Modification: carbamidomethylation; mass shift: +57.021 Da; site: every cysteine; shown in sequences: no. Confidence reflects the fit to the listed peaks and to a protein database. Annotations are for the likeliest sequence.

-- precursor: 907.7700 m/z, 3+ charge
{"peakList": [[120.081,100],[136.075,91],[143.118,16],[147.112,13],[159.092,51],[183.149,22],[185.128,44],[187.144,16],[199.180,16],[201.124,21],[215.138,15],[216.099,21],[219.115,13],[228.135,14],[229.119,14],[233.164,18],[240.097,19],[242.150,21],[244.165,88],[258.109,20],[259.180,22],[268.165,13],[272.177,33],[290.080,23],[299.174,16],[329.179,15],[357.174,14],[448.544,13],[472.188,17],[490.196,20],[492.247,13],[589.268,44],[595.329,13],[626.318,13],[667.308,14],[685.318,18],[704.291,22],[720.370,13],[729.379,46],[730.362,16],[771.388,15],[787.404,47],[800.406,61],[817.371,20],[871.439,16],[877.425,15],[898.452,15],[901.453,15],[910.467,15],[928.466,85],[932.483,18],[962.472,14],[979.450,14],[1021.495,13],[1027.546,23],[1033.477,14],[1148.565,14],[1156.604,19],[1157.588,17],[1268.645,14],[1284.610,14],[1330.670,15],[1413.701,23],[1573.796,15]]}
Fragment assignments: 147.112 (y1 +K) | 244.165 (y2 +P) | 729.379 (y7) | 800.406 (y8 +A) | 871.439 (y9 +A) | 928.466 (y10 +G) | 1027.546 (y11 +V) | 1156.604 (y12 +E) | 1413.701 (y14 +Q[Deamidated]Q) | 290.080 (b2 +CE) | 490.196 (b4 +SL) | 589.268 (b5 +V) | 704.291 (b6 +D) | 817.371 (b7 +I) | 910.467 (y10-H2O) | 472.188 (b4-H2O) | 201.124 (SL internal) | 216.099 (SQ internal) | 228.135 (VGA internal) | 229.119 (DI internal) | 242.150 (QL internal) | 258.109 (Q[Deamidated]Q internal) | 299.174 (VGAA internal) | 329.179 (SQL internal) | 357.174 (QEV internal) | 492.247 (IYSQ internal) | 136.075 (imm. Y)
Putative peptide: CESLVDIYSQLQ[Deamidated]QEVGAAGGELEPK [tentative, 45%] or CESLVDIYSQLQQ[Deamidated]EVGAAGGELEPK [speculative, 30%] or CESLVDIYSQLQQEVGAAGGELEPK at M+1 [speculative, 15%] or CESLVDIYSQ[Deamidated]LQQEVGAAGGELEPK [speculative, 10%]
Protein match: Signal transducer and activator of transcription 6 (STAT6, P42226); Residues: 228-252; Organism: Homo sapiens

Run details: The sample was prepared from Homo sapiens. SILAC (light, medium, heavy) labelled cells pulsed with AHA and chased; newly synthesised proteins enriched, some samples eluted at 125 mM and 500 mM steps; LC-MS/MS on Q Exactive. Proteins were cut into peptides with trypsin. Method used for fragmentation: HCD.